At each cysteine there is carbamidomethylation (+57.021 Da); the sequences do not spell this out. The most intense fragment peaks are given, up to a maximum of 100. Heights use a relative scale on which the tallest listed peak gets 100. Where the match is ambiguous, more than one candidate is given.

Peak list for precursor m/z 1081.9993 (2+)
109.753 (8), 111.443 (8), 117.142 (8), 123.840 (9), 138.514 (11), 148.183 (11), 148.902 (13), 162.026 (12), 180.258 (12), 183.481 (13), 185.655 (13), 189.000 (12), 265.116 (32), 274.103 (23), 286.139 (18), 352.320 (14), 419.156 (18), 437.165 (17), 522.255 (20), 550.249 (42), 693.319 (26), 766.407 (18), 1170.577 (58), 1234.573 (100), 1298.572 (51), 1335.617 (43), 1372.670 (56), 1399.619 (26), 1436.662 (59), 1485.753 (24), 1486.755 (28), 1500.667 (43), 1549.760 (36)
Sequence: IGDTYITTPIM[+15.9949]M[+15.9949]TPEEYR
Confidence: probable
Formula: C94H147N21O33S2
Calculated monoisotopic mass: 2161.9912 Da
Precursor error: -3.3 ppm
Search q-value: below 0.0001
Order not shown by the fragments: I1-D3, T4-Y5, P9-T13, P14-R18
Fragment matches: [(274.103, "int(GDT)"), (286.139, "b3"), (437.165, "int(GDTY)"), (522.255, "a5"), (550.249, "b5"), (693.319, "y5"), (1234.573, "y10-CH4SO"), (1298.572, "y10"), (1335.617, "y11-CH4SO"), (1399.619, "y11"), (1436.662, "y12-CH4SO"), (1500.667, "y12"), (1549.760, "y13-CH4SO")]

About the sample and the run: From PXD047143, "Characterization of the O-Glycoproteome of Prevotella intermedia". Derived from Prevotella intermedia ATCC 25611 = DSM 20706. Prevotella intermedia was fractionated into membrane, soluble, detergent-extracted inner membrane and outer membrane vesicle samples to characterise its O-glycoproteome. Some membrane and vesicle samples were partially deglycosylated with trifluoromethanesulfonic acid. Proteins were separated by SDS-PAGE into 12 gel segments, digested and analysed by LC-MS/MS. Sample conditions: strain: ATCC 25611. Enzyme used for proteolysis: trypsin. For these measurements the instrument was Orbitrap Fusion Lumos.